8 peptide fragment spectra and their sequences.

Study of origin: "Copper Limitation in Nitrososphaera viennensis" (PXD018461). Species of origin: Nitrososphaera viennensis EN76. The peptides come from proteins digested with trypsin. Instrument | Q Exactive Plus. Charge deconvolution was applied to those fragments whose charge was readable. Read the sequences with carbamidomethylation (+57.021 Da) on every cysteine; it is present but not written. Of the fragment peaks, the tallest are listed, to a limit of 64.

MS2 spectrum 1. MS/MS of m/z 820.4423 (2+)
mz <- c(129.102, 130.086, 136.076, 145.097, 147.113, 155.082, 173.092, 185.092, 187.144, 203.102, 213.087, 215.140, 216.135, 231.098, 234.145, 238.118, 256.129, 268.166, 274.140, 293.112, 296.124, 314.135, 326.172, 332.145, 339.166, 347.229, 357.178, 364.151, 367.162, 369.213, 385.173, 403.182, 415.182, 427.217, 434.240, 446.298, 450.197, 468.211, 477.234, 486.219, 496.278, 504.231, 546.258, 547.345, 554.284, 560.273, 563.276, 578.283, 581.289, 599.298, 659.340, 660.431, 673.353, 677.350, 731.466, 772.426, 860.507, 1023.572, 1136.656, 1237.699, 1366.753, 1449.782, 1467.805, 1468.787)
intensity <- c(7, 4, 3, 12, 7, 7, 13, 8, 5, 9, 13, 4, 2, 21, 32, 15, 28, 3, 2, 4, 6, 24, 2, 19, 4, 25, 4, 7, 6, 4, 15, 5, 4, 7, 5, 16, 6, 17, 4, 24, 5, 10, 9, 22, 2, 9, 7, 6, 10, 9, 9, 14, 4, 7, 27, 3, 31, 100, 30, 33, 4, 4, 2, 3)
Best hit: ATTETIYEALTVISK - very strong, 99%
Assigned peaks:
  1023.572 y9
  1237.699 y11
  234.145 y2
  860.507 y8
  1136.656 y10
  256.129 b3-H2O
  731.466 y7
  347.229 y3
  486.219 b5-H2O
  314.135 int. TTE-H2O
  547.345 y5
  231.098 int. TE
  332.145 int. TTE
  446.298 y4
  385.173 b4-H2O
  660.431 y6
  173.092 b2
  213.087 int. TE-H2O
  145.097 a2
  504.231 b5
  203.102 int. TT
  599.298 b6-H2O
  185.092 int. TT-H2O
  364.151 int. YEA
  129.102 y1-H2O
  147.113 y1
  155.082 b2-H2O
  403.182 b4
  187.144 int. TI-CO
  1366.753 y12
  215.140 int. TI
  293.112 int. YE
  477.234 int. IYEA
  130.086 y1-NH3
  1449.782 y13-H2O
  136.076 immonium Y
  1467.805 y13
  274.140 b3
  216.135 y2-H2O

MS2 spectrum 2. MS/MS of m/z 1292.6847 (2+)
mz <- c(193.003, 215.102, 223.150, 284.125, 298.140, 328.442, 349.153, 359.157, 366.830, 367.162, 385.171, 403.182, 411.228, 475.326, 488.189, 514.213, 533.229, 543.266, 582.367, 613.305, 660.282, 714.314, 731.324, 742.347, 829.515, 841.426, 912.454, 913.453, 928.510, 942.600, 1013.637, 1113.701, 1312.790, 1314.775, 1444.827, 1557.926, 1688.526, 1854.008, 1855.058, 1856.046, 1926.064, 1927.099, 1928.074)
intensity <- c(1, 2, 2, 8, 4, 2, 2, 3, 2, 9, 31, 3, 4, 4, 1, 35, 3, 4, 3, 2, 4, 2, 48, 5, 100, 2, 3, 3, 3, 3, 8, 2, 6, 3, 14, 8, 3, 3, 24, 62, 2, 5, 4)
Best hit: (+42.01)-ATSTEQAPAEIMAEVAIPASVKVTK - strong, 90%
Assigned peaks:
  829.515 y8
  731.324 b7
  514.213 b5-H2O
  385.171 b4-H2O
  284.125 b3-H2O
  1013.637 y10
  1312.790 y13
  660.282 b6
  411.228 int. PAEI
  298.140 int. PAE
  475.326 y4
  942.600 y9
  359.157 int. TEQ
  403.182 b4
  1854.008 y18
  613.305 int. PAEIMA
  215.102 b2

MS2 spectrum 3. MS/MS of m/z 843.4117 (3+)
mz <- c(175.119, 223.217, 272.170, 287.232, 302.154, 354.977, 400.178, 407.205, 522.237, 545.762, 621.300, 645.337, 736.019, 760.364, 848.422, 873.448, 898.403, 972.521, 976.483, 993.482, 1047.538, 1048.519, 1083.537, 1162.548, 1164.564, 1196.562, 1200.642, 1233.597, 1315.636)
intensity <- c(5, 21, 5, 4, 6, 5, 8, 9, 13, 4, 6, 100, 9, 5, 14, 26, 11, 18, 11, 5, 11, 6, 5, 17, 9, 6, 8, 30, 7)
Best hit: VDNHLAM(+15.99)TIAGGVADAQNLVDTMR - strong, 90%
Assigned peaks:
  1233.597 y11
  1162.548 y10
  848.422 y7
  522.237 y4
  976.483 y8
  1047.538 y9
  898.403 b8
  407.205 y3
  1315.636 y12-NH3
  621.300 y5
  1196.562 b12
  302.154 y5-H2O²⁺
  993.482 b9-H2O
  175.119 y1

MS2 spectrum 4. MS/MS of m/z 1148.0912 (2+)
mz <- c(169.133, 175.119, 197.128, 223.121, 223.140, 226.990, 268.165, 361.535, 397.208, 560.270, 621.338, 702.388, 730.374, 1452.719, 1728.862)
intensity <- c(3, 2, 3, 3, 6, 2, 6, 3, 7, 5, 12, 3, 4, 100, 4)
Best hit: GLPVAEYIPYGSQWLPYSVR - strong, 90%
Assigned peaks:
  1452.719 y12
  621.338 y5
  397.208 int. PVAE
  268.165 b3
  560.270 int. PVAEY
  1728.862 y14
  730.374 b7
  169.133 int. PV-CO
  197.128 int. PV
  175.119 y1

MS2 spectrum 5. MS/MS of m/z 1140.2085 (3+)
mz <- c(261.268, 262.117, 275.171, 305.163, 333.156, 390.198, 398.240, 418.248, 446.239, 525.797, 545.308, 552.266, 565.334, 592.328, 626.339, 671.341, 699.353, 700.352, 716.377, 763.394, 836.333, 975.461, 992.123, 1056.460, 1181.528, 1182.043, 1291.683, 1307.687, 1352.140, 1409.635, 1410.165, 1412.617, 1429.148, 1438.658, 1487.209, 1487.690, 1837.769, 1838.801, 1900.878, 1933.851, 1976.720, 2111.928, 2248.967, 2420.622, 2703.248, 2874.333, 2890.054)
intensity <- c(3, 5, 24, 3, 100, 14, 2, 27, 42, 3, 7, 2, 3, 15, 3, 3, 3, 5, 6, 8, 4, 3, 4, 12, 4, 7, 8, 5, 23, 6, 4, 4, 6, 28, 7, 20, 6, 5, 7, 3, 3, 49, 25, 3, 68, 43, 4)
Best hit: AFNIVGNPLMLHPDFAGGRPTMFVCGNDDGAK - strong, 90%
Assigned peaks:
  333.156 b3
  2703.248 y25
  2111.928 y20
  2874.333 y27
  446.239 b4
  418.248 a4
  2248.967 y21
  275.171 y3
  1352.140 y25²⁺
  592.328 int. PLMLH
  390.198 y4
  1056.460 y20²⁺
  1487.209 y28²⁺
  545.308 b5
  1429.148 y27-NH3²⁺
  716.377 b7
  262.117 int. FN
  1307.687 b12
  836.333 y8
  1181.528 y22²⁺
  699.353 b7-NH3
  305.163 a3

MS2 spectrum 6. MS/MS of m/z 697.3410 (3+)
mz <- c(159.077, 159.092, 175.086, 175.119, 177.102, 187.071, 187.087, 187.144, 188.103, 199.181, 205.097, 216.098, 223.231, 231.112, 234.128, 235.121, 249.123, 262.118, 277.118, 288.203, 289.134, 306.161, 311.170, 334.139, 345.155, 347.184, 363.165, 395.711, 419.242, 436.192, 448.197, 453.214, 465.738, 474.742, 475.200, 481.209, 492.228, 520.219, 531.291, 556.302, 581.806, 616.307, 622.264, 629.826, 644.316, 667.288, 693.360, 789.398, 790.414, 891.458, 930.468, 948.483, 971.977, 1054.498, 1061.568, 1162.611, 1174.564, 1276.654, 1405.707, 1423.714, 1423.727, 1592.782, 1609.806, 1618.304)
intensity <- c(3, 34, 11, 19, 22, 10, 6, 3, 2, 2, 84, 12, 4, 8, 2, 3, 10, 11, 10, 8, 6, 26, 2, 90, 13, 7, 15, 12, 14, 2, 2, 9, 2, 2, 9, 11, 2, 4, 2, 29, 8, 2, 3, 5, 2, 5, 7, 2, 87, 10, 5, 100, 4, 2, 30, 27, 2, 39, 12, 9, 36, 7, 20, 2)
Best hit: FGEFWFNTLGTPHHMLR - very strong, 99%
Assigned peaks:
  948.483 y8
  334.139 b3
  790.414 y6
  205.097 b2
  1276.654 y11
  1423.727 y12
  159.092 immonium W
  1061.568 y9
  556.302 y4
  1162.611 y10
  177.102 a2
  1609.806 y13
  175.119 y1
  363.165 int. FNT
  419.242 y3
  345.155 int. FNT-H2O
  1405.707 y12-H2O
  216.098 int. NT
  395.711 y6²⁺
  262.118 int. FN
  481.209 b4
  187.071 int. GE
  277.118 int. EF
  249.123 int. EF-CO
  891.458 y7
  453.214 a4
  581.806 y10²⁺
  288.203 y2
  347.184 y5²⁺
  1592.782 y13-NH3
  693.360 y5
  187.087 b2-H2O
  667.288 b5
  930.468 y8-H2O
  629.826 y11-H2O²⁺
  971.977 y16²⁺
  520.219 int. GEFW
  159.077 int. GT
  235.121 int. PH
  188.103 int. NT-CO
  465.738 y8-H2O²⁺
  474.742 y8²⁺
  531.291 y9²⁺
  448.197 int. WFN

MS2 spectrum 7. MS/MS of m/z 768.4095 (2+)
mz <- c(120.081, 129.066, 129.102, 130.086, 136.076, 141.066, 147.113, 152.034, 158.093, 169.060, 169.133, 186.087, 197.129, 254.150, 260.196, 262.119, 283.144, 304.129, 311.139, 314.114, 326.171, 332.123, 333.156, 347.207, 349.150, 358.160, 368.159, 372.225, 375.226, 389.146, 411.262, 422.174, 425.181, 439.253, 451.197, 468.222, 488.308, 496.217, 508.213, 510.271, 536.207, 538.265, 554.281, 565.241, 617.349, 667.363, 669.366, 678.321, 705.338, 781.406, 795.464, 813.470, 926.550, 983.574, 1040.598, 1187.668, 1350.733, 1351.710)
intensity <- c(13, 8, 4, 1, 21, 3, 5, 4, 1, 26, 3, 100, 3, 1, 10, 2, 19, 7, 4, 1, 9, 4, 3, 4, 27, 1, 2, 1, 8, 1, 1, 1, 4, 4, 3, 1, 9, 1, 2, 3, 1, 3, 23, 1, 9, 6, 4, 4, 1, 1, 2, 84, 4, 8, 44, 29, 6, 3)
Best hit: GQYFGGIPVELDLK - very strong, 99%
Assigned peaks:
  186.087 b2
  813.470 y7
  1040.598 y10
  1187.668 y11
  349.150 b3
  169.060 b2-NH3
  554.281 int. PVELD
  136.076 immonium Y
  283.144 int. YF-CO
  120.081 immonium F
  260.196 y2
  488.308 y4
  326.171 int. PVE
  617.349 y5
  375.226 y3
  983.574 y9
  667.363 int. PVELDL
  1350.733 y12
  147.113 y1
  926.550 y8
  129.102 y1-H2O
  311.139 int. YF
  332.123 b3-NH3
  425.181 int. YFGG
  439.253 int. IPVE
  169.133 int. PV-CO
  197.129 int. PV
  262.119 int. FGG
  795.464 y7-H2O
  368.159 int. YFG
  130.086 y1-NH3
  358.160 int. ELD
  468.222 a4
  536.207 b5-NH3
  158.093 a2
  496.217 b4
  705.338 b7-H2O

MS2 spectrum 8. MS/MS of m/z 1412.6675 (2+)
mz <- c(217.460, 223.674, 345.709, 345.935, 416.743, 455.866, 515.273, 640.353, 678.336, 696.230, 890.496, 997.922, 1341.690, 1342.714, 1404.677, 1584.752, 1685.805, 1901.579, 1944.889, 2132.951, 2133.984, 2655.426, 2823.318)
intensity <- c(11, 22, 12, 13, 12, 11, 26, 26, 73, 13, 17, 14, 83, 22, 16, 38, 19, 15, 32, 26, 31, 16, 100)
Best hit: MVASGVFSTMQTGADGAHWLVYGPWR - strong, 90%
Assigned peaks:
  1341.690 y11
  678.336 y5
  1584.752 y14
  1944.889 y17
  515.273 y4
  1685.805 y15
  890.496 y7